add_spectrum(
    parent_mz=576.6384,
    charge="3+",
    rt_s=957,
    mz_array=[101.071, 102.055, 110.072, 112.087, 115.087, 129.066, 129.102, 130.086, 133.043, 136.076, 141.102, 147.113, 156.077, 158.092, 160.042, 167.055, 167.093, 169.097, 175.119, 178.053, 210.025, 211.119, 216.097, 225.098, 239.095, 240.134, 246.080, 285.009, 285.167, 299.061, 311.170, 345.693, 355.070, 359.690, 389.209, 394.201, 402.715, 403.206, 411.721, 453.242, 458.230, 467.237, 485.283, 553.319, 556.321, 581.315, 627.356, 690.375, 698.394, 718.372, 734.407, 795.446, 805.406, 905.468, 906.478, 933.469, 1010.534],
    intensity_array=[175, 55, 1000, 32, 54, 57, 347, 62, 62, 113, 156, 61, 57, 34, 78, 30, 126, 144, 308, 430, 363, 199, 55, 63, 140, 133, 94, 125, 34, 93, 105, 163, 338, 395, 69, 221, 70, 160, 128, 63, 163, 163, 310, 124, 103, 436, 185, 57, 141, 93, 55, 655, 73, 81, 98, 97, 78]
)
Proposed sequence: [Carbamidomethyl]-ARPAGAHSQPAAAPAAAR - 35% or ARPAGAH[Carbamidomethyl]SQPAAAPAAAR - 15% or none of these - 50%
Too few site-determining ions to place the modification firmly.
Neutral mass: 1726.893 Da
Fragment assignments (top candidate): y1 (175.119), y5 (485.283), y6 (556.321), y7 (627.356), y8 (698.394), y9 (795.446), y11 (1010.534), b1 (129.066), b2 (285.167), b6 (581.315), b7 (718.372), b7²⁺ (359.690), b8 (805.406), b8²⁺ (403.206), b9 (933.469), b9²⁺ (467.237), y1-NH3 (158.092), y10-NH3 (906.478), b8-H2O²⁺ (394.201), b9-H2O²⁺ (458.230), a1 (101.071), a6 (553.319), a7 (690.375), a9 (905.468), internal PA-CO (141.102), internal PA (169.097), internal SQ (216.097), internal HS (225.098), internal PAA (240.134), internal PAAA (311.170), H immonium (110.072), R-NH3 immonium (112.087)

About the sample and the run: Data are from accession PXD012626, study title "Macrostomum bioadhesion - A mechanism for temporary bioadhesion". This one is from Macrostomum lignano. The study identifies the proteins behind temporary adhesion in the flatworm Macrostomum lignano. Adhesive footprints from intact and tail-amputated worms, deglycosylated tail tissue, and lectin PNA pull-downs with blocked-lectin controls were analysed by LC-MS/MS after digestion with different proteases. Conditions of this sample: strain: DV1; material: adhesive footprints. Protease for the digest: trypsin. Precursors were fragmented using HCD; instrument: Q Exactive.